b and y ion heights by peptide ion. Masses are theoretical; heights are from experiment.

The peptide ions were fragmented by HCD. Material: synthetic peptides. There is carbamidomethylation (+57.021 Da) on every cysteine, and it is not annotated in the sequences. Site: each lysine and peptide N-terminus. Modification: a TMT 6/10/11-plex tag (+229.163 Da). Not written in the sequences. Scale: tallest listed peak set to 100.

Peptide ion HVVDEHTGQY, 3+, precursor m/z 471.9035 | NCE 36
182.081 ; intensité 16 y1
184.118 ; intensité 10 b1^2
233.652 ; intensité 3 b2^2
283.187 ; intensité 1 b3^2
340.700 ; intensité 7 b4^2
367.229 ; intensité 100 b1
405.221 ; intensité 5 b5^2
466.298 ; intensité 47 b2
473.751 ; intensité 15 b6^2
524.275 ; intensité 7 b7^2
552.785 ; intensité 10 b8^2
565.366 ; intensité 9 b3
605.268 ; intensité 2 y5
616.815 ; intensité 2 b9^2
680.393 ; intensité 43 b4
809.435 ; intensité 46 b5
849.337 ; intensité 3 y7
946.494 ; intensité 1 b6
948.406 ; intensité 1 y8

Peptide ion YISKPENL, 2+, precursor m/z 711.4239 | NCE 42
132.102 ; intensité 2 y1
246.145 ; intensité 7 y2
393.234 ; intensité 100 b1
472.240 ; intensité 21 y4
475.807 ; intensité 20 b4^2
506.318 ; intensité 52 b2
524.334 ; intensité 2 b5^2
588.855 ; intensité 19 b6^2
593.350 ; intensité 33 b3
645.877 ; intensité 8 b7^2
829.498 ; intensité 9 y5
916.530 ; intensité 16 y6
1029.614 ; intensité 6 y7

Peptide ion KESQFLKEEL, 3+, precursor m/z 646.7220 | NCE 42
132.102 ; intensité 12 y1
294.218 ; intensité 17 b1^2
358.739 ; intensité 48 b2^2
402.255 ; intensité 39 b3^2
466.284 ; intensité 100 b4^2
539.818 ; intensité 93 b5^2
587.428 ; intensité 16 b1
596.361 ; intensité 47 b6^2
716.471 ; intensité 12 b2
747.445 ; intensité 62 y4
774.990 ; intensité 3 b7^2
803.503 ; intensité 11 b3
860.529 ; intensité 26 y5
931.561 ; intensité 26 b4
1007.597 ; intensité 23 y6
1078.630 ; intensité 20 b5
1135.656 ; intensité 8 y7
1191.714 ; intensité 13 b6
1222.688 ; intensité 8 y8
1351.731 ; intensité 7 y9

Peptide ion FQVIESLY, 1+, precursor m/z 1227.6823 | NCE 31
377.239 ; intensité 26 b1
505.297 ; intensité 84 b2
604.366 ; intensité 100 b3
717.450 ; intensité 72 b4
846.492 ; intensité 92 b5
933.524 ; intensité 75 b6
1046.608 ; intensité 24 b7

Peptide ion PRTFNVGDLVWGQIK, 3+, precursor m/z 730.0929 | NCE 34
376.276 ; intensité 31 y1
423.245 ; intensité 3 b5^2
472.779 ; intensité 2 b6^2
489.360 ; intensité 18 y2
501.290 ; intensité 3 b7^2
558.804 ; intensité 100 b8^2
615.346 ; intensité 35 b9^2
617.418 ; intensité 8 y3
664.880 ; intensité 16 b10^2
674.440 ; intensité 44 y4
729.419 ; intensité 25 y11^2
757.919 ; intensité 3 b11^2
786.430 ; intensité 4 b12^2
845.483 ; intensité 3 b5
850.460 ; intensité 1 b13^2
860.519 ; intensité 32 y5
944.552 ; intensité 1 b6
959.588 ; intensité 4 y6
1001.573 ; intensité 2 b7
1072.672 ; intensité 3 y7
1116.600 ; intensité 31 b8
1229.684 ; intensité 12 b9
1328.752 ; intensité 11 b10

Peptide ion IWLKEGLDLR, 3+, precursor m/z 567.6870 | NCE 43
175.119 ; intensité 53 y1
288.203 ; intensité 100 y2
343.254 ; intensité 47 b1
403.230 ; intensité 2 y3
500.341 ; intensité 9 b4^2
529.334 ; intensité 16 b2
530.322 ; intensité 6 y7^2
564.863 ; intensité 7 b5^2
573.336 ; intensité 12 y5
586.864 ; intensité 4 y8^2
593.373 ; intensité 14 b6^2
642.418 ; intensité 6 b3
649.915 ; intensité 3 b7^2
679.903 ; intensité 13 y9^2
702.378 ; intensité 5 y6
707.429 ; intensité 33 b8^2
763.971 ; intensité 5 b9^2

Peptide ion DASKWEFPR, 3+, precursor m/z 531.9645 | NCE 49
175.119 ; intensité 100 y1
210.124 ; intensité 6 y3^2
272.172 ; intensité 62 y2
345.197 ; intensité 99 b1
416.234 ; intensité 41 b2
419.240 ; intensité 48 y3
430.766 ; intensité 84 b4^2
503.266 ; intensité 39 b3
523.805 ; intensité 28 b5^2
548.283 ; intensité 14 y4
588.327 ; intensité 18 b6^2
734.362 ; intensité 16 y5